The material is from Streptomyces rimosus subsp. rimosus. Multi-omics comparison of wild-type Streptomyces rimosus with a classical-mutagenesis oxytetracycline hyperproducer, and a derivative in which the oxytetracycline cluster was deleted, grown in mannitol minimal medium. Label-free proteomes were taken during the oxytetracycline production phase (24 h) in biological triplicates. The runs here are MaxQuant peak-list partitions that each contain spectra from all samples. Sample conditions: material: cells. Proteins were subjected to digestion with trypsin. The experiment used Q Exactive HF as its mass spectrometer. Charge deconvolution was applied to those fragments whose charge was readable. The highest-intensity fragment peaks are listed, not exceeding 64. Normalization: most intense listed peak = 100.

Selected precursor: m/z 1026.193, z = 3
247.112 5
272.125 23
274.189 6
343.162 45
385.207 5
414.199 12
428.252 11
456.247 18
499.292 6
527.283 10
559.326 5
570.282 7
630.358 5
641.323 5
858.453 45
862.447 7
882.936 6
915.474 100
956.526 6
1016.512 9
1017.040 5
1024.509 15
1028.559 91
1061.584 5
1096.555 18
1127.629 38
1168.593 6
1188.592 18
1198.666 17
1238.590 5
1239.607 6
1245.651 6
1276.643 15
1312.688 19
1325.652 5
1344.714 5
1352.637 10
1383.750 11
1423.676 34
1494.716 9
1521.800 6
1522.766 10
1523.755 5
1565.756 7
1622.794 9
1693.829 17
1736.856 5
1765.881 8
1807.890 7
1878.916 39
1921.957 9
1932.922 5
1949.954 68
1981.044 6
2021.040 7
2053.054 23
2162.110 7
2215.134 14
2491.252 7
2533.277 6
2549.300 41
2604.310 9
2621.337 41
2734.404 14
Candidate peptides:
  AAEAIAPTHPHPGVESGAANAVLGPMAAVVDR	very strong
Mods: none
Chemical formula: C133H214N40O42S
Calculated mass: 3075.5560 Da
Share of listed intensity explained: 69%
Bonds covered: 16 of 31
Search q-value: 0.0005
Protein: Hemerythrin HHE cation binding domain protein (SRIMR7_27820, A0ABY3ZBY9)
Taxon: Streptomyces rimosus
Measured neutral mass: 3075.557 Da
Residues whose order the peaks leave open: A1-E3, P7-H9, P10-H11, P12-G17, P25-M26, A28-R32
What each peak is: y5 = 559.326; y6 = 630.358; y8 = 858.453; y9 = 915.474; y10 = 1028.559; y11 = 1127.629; y12 = 1198.666; y14 = 1383.750; y21 = 1981.044; y23 = 2215.134; y27 = 2621.337; y28 = 2734.404; b3 = 272.125; b4 = 343.162; b5 = 456.247; b6 = 527.283; b9 = 862.447; b11 = 1096.555; b17 = 1622.794; b18 = 1693.829; b19^2 = 882.936; b20 = 1878.916; b21 = 1949.954; b23 = 2162.110; y26-NH3 = 2533.277; y27-NH3 = 2604.310; b21-NH3 = 1932.922; b22-NH3^2 = 1016.512; a5 = 428.252; a6 = 499.292; a21 = 1921.957; AEAI internal = 385.207; PTHPH internal = 570.282